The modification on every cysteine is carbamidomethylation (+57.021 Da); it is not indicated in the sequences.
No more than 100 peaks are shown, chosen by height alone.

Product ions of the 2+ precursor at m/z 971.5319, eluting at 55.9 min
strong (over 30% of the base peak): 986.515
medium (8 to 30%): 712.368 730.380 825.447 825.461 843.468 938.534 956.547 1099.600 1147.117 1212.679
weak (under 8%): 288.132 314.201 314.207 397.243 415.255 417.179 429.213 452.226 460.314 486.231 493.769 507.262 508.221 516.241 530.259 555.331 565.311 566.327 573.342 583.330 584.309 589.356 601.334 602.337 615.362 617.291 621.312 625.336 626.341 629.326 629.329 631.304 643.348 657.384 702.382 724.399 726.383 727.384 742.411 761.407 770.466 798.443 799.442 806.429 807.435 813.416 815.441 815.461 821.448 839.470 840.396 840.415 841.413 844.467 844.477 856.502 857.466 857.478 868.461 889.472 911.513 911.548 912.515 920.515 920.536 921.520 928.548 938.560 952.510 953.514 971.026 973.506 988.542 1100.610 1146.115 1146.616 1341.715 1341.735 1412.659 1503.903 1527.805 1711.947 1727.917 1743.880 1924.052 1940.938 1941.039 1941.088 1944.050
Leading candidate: TIVTWELLPQGDETLVK [confident]
PTMs: none; Precursor error: +1.7 ppm; Explained intensity: 64%; Protein: SRPBCC domain-containing protein (D1632_08890, A0A3M7LAE9)
Fragment assignments: internal TW (288.132); b3+ (314.207); b4-H2O+ (397.243); b4+ (415.255); internal TWE (417.179); internal WEL (429.213); y4+ (460.314); y9++ (493.769); internal TWEL (530.259); a5+ (573.342); b5-H2O+ (583.330); y5+ (589.356); b5+ (601.334); b5+ iso1 (602.337); a6+ (702.382); b6-H2O+ (712.368); b6+ (730.380); y7+ (761.407); y14-NH3++ (806.429); a7+ (815.461); b7-H2O+ (825.447); b7+ (843.468); b7+ iso1 (844.467); b7+ iso1 (844.477); y8+ (889.472); a8+ (928.548); b8-H2O+ (938.534); b8+ (956.547); y9+ (986.515); y10+ (1099.600); y10+ iso1 (1100.610); y11+ (1212.679); y12+ (1341.735); y13+ (1527.805); y15+ (1727.917)

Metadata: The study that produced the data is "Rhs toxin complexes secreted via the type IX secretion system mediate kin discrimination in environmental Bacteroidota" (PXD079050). The sample was prepared from Chryseobacterium nematophagum. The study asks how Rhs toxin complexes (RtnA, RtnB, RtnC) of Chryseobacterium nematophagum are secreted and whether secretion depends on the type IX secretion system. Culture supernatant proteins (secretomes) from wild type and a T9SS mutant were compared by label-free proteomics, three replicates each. Recorded for this sample: material: culture supernatant (secreted proteins); time: overnight culture; extract: TCA precipitation. Protease for the digest: trypsin. Run on timsTOF HT.